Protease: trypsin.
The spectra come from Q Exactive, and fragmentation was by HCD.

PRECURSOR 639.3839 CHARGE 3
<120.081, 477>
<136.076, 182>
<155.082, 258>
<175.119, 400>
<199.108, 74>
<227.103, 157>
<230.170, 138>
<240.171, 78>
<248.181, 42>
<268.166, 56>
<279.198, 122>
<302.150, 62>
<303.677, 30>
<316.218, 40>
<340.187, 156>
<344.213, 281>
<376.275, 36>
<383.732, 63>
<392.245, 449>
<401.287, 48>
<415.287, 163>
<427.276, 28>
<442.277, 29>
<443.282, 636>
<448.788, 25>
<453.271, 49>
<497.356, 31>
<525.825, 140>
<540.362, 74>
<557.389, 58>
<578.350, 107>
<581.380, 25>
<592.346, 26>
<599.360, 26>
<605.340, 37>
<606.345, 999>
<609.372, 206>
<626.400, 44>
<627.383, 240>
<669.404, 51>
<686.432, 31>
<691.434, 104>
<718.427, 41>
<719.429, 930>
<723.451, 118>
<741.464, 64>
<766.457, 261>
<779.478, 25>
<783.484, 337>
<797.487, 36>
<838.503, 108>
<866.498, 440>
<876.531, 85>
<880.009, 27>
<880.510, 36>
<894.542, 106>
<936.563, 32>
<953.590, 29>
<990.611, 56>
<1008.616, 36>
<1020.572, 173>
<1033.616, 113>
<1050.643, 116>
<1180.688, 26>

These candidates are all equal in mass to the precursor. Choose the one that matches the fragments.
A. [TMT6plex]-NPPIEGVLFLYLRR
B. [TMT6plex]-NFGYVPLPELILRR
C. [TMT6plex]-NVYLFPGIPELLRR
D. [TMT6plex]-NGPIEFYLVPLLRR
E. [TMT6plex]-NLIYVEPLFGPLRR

Best fit: C
Matches among the b and y ions: 2 for A, 6 for B, 17 for C, 4 for D and 3 for E.

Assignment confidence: 0.99
Peaks accounted for: immonium F 120.081, immonium Y 136.076, internal PG 155.082, y1 175.119, internal PE-CO 199.108, internal PE 227.103, intact tag 230.170, internal PGI 268.166, y4(2+) 279.198, internal FPG 302.150, a1 316.218, internal IPE 340.187, b1 344.213, y6-NH3(2+) 383.732, y6(2+) 392.245, a2 415.287, y3-NH3 427.276, b2 443.282, y7(2+) 448.788, internal IPEL 453.271, y9(2+) 525.825, y4-NH3 540.362, y4 557.389, a3 578.350, y10(2+) 599.360, b3 606.345, internal PELLR 609.372, y5-NH3 669.404, y5 686.432, a4 691.434, b4 719.429, y6-NH3 766.457, y6 783.484, a5 838.503, b5 866.498, y8-NH3 936.563, y8 953.590, b7 1020.572, y9-NH3 1033.616, y9 1050.643, y10-NH3 1180.688